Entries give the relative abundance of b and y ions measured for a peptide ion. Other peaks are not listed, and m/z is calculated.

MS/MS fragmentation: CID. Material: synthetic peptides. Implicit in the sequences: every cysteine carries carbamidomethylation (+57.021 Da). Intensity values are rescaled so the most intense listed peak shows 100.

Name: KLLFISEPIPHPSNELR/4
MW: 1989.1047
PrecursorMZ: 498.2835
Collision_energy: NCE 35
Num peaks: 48
175.119 1 y1
209.126 1 y3^2
242.186 1 b2
266.148 1 y4^2
284.816 1 y7^3
288.203 1 y2
308.215 4 b5^2
317.167 1 y8^3
351.731 6 b6^2
354.861 1 y9^3
355.270 5 b3
358.190 2 y6^2
387.212 60 y10^3
416.252 18 b7^2
417.246 3 y3
426.720 1 y7^2
430.226 3 y11^3
464.779 1 b8^2
475.246 20 y8^2
487.282 1 b13^3
502.339 4 b4
521.321 3 b9^2
525.296 1 b14^3
531.788 1 y9^2
545.954 2 y14^3
568.310 1 b15^3
569.847 1 b10^2
580.315 100 y10^2
615.423 25 b5
618.321 1 y5
621.344 1 y16^3
638.377 1 b11^2
644.836 6 y11^2
686.903 1 b12^2
688.352 19 y12^2
702.455 4 b6
715.373 1 y6
730.419 1 b13^2
787.440 1 b14^2
818.428 1 y14^2
831.497 13 b7
852.432 1 y7
874.970 1 y15^2
908.504 1 b16^2
928.550 1 b8
931.512 1 y16^2
949.485 1 y8
1041.634 1 b9

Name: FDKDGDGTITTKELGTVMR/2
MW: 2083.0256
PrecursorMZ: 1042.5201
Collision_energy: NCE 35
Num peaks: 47
306.159 1 y2
391.198 1 b3
405.228 1 y3
506.225 13 b4
506.276 13 y4
563.246 10 b5
563.297 10 y5
568.311 1 y10^2
624.853 1 y11^2
640.312 1 b12^2
675.376 1 y12^2
676.381 19 y6
678.273 26 b6
703.887 7 y13^2
704.833 1 b13^2
735.294 2 b7
761.375 1 b14^2
761.401 1 y14^2
789.886 33 b15^2
789.911 33 y15^2
805.424 20 y7
836.342 3 b8
840.410 1 b16^2
847.425 15 y16^2
889.944 4 b17^2
911.472 100 y17^2
933.519 15 y8
949.426 9 b9
968.986 5 y18^2
1034.566 8 y9
1050.474 1 b10
1135.614 44 y10
1151.521 3 b11
1248.698 17 y11
1279.616 6 b12
1349.746 6 y12
1406.767 68 y13
1408.659 7 b13
1521.743 8 b14
1521.794 8 y14
1578.765 17 b15
1578.816 17 y15
1679.812 1 b16
1693.843 4 y16
1778.881 1 b17
1821.938 1 y17
1909.921 2 b18

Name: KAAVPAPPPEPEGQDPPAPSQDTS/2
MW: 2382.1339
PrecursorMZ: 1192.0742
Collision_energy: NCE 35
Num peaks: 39
370.245 3 b4
450.183 1 y4
467.298 1 b5
537.215 1 y5
538.335 13 b6
621.330 1 b13^2
634.268 28 y6
635.388 6 b7
685.359 1 b14^2
705.305 2 y7
732.440 1 b8
791.399 1 b16^2
802.358 4 y8
829.493 1 b9
839.925 1 b17^2
875.444 1 b18^2
899.411 100 y9
923.970 1 b19^2
958.536 14 b10
967.486 1 b20^2
1014.437 6 y10
1031.516 3 b21^2
1055.588 1 b11
1142.496 2 y11
1184.631 2 b12
1199.517 1 y12
1241.652 1 b13
1328.560 1 y13
1369.711 7 b14
1425.613 8 y14
1484.738 93 b15
1554.655 1 y15
1581.791 3 b16
1651.708 1 y16
1678.844 1 b17
1748.761 3 y17
1749.881 42 b18
1845.814 23 y18
1846.933 12 b19

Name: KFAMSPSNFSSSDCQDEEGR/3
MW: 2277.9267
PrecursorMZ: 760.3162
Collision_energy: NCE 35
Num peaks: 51
232.140 20 y2
276.171 6 b2
283.144 3 b5^2
303.130 4 y5^2
347.208 6 b3
361.183 22 y3
367.159 5 y6^2
375.186 4 b7^2
432.208 8 b8^2
447.175 27 y7^2
478.248 28 b4
490.226 36 y4
504.688 21 y8^2
505.742 31 b9^2
548.204 26 y9^2
549.258 38 b10^2
565.280 57 b5
591.720 44 y10^2
592.774 28 b11^2
605.253 60 y5
635.236 36 y11^2
636.290 23 b12^2
662.333 13 b6
693.803 42 b13^2
708.770 34 y12^2
733.311 100 y6
749.365 35 b7
773.819 10 b14^2
809.308 15 y14^2
837.848 32 b15^2
857.834 61 y15^2
863.408 30 b8
893.342 53 y7
895.361 48 b16^2
901.350 56 y16^2
959.883 23 b17^2
1002.389 10 y18^2
1008.369 45 y8
1010.476 49 b9
1024.404 41 b18^2
1052.915 12 b19^2
1075.923 19 y19^2
1095.401 34 y9
1097.508 43 b10
1182.433 28 y10
1184.541 22 b11
1269.465 18 y11
1271.573 10 b12
1386.599 7 b13
1416.533 1 y12
1546.630 2 b14

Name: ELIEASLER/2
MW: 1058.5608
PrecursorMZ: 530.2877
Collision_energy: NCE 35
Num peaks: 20
175.119 6 y1
243.134 35 b2
252.642 1 y4^2
288.161 1 y5^2
304.162 22 y2
352.682 2 y6^2
356.218 8 b3
409.224 36 y7^2
417.246 33 y3
465.766 2 y8^2
485.261 7 b4
504.278 82 y4
556.298 6 b5
575.315 88 y5
643.330 3 b6
704.357 100 y6
756.414 1 b7
817.441 37 y7
885.456 2 b8
930.525 1 y8

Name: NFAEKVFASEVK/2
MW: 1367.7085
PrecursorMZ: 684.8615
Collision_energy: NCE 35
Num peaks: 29
246.181 37 y2
262.119 35 b2
333.156 37 b3
345.184 1 b6^2
375.224 5 y3
390.219 1 y7^2
454.237 8 b8^2
454.266 8 y8^2
462.198 49 b4
462.256 49 y4
497.753 1 b9^2
518.787 3 y9^2
533.293 30 y5
554.306 40 y10^2
562.275 4 b10^2
590.293 7 b5
627.840 23 y11^2
680.361 6 y6
689.362 7 b6
779.430 100 y7
836.430 15 b7
907.467 90 b8
907.525 90 y8
994.499 7 b9
1036.567 62 y9
1107.604 71 y10
1123.542 47 b10
1222.610 21 b11
1254.673 1 y11